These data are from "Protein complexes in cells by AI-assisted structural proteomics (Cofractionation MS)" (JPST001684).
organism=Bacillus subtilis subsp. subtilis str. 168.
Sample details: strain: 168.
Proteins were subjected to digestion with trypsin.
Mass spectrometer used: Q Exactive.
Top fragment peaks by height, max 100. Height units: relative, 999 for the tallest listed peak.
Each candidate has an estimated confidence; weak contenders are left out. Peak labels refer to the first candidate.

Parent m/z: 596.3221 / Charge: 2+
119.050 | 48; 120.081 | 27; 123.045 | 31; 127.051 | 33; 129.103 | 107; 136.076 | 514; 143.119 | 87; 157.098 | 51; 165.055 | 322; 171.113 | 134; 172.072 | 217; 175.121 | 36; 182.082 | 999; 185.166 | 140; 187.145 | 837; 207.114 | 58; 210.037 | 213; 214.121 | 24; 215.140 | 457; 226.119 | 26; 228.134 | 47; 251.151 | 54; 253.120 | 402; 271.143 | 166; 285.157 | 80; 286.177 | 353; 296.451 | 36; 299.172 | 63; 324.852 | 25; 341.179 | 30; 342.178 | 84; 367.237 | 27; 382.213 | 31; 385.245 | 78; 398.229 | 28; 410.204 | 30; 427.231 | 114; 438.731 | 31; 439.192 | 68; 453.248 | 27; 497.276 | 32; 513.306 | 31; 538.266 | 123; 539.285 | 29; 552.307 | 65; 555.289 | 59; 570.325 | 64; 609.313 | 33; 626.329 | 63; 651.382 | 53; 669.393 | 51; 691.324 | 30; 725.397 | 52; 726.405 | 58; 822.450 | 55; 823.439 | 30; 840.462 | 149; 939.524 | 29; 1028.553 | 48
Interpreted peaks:
ion	m/z
y1	182.082
y2	253.120
b2	215.140
b3	286.177
b4	385.245
b5	513.306
b6	570.325
b7	669.393
b9	840.462
b10	939.524
b4-H2O	367.237
b6-H2O	552.307
b7-H2O	651.382
b9-H2O	822.450
b9-NH3	823.439
a2	187.145
internal GV-CO	129.103
internal AV-CO	143.119
internal GV	157.098
internal AV	171.113
internal GN	172.072
internal NV	214.121
internal VQ	228.134
internal VGN	271.143
internal VQG	285.157
internal AVQ	299.172
internal QGVG	342.178
Imm-Y	136.076
Peptide call: TIAVQGVGNVAY
How sure: almost certain, 99%
Monoisotopic mass: 1190.6295 Da
Bonds covered: 9 of 11
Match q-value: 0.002
Organism: Bacillus subtilis
Observed mass: 1190.630 Da